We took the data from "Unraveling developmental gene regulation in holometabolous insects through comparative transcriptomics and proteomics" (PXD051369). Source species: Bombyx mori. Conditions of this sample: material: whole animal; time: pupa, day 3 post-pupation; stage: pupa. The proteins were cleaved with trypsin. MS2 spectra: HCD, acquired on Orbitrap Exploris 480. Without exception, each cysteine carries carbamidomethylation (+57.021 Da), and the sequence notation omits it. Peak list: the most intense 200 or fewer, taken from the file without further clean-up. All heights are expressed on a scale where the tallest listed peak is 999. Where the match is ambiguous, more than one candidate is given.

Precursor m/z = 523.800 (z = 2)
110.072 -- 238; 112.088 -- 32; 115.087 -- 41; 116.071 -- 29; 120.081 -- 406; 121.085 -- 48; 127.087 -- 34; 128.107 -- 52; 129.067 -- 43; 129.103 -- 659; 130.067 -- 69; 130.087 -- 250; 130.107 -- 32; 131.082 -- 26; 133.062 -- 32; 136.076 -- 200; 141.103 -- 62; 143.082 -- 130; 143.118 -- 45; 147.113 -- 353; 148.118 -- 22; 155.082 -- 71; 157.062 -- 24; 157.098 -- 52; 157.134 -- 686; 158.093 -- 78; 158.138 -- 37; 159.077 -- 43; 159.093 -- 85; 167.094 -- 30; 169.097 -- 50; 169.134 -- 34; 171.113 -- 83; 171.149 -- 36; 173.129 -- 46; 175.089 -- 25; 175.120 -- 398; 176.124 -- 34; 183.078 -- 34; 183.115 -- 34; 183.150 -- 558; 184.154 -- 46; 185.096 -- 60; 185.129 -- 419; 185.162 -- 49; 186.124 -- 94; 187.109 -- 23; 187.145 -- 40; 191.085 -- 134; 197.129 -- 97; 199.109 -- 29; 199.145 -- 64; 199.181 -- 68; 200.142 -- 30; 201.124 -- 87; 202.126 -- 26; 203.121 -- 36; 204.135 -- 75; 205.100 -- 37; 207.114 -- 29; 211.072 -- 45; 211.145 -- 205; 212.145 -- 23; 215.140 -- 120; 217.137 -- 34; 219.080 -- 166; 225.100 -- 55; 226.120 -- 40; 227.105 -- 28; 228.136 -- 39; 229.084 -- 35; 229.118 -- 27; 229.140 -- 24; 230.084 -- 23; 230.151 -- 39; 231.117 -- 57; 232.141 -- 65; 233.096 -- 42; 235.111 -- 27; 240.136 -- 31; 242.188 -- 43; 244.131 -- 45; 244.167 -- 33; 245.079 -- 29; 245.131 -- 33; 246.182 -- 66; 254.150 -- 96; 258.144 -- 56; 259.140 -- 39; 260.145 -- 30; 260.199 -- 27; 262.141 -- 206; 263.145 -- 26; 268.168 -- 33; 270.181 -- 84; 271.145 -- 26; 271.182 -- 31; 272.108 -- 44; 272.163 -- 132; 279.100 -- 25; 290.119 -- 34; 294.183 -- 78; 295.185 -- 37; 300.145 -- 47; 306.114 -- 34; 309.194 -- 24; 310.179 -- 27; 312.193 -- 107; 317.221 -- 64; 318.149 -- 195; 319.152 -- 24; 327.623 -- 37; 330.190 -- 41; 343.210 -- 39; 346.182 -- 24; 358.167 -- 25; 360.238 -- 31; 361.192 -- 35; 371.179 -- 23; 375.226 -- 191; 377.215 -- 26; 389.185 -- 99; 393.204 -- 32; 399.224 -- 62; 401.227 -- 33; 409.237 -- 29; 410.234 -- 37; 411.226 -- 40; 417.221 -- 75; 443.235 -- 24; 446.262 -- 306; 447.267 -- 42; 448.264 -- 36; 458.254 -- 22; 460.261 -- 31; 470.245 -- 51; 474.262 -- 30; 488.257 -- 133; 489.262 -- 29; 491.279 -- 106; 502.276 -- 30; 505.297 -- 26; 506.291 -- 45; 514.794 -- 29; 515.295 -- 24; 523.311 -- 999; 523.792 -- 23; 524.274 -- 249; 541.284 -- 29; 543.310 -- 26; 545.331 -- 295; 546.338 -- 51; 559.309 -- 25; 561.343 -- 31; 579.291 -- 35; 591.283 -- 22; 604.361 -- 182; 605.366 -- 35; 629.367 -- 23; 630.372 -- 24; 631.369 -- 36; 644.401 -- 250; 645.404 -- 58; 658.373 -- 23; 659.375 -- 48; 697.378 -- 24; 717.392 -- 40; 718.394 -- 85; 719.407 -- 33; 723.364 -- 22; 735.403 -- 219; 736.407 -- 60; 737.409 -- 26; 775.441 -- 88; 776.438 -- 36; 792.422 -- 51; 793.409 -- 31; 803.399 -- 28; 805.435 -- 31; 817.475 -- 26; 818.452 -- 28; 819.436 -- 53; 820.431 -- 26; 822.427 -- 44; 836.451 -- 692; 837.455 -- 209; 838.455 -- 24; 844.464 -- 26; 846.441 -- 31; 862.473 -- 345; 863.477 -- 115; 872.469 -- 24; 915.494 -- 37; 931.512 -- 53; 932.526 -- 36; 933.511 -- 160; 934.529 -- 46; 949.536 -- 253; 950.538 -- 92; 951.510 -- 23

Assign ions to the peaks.
157.134 → a2
129.103 → y1-H2O
185.129 → b2
147.113 → y1
862.473 → y8
446.262 → y4
545.331 → y5
130.087 → y1-NH3
644.401 → y6
262.141 → y2
318.149 → int. SMV
375.226 → y3
933.511 → y9
272.163 → b3
863.477 → y8 isotope
389.185 → int. ASMV
254.150 → b3-H2O
775.441 → y7
270.181 → int. VVA
417.221 → int. SMVV
399.224 → int. VALD
645.404 → y6 isotope
546.338 → y5 isotope
244.131 → y2-H2O
272.108 → int. ASM-H2O
447.267 → y4 isotope
158.138 → a2 isotope
915.494 → y9-H2O
776.438 → y7 isotope
290.119 → int. ASM
401.227 → int. MVVA
244.167 → a3
130.107 → y1-H2O isotope
271.182 → int. VVA isotope
502.276 → b5
514.794 → prec-H2O++
844.464 → y8-H2O
263.145 → y2 isotope
319.152 → int. SMV isotope
515.295 → prec-H2O++ isotope
458.254 → y9-H2O++
148.118 → y1 isotope

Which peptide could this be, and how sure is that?
LASMVVALDK
Confidence: 99%

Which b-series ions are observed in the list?
b2, b3 and b5.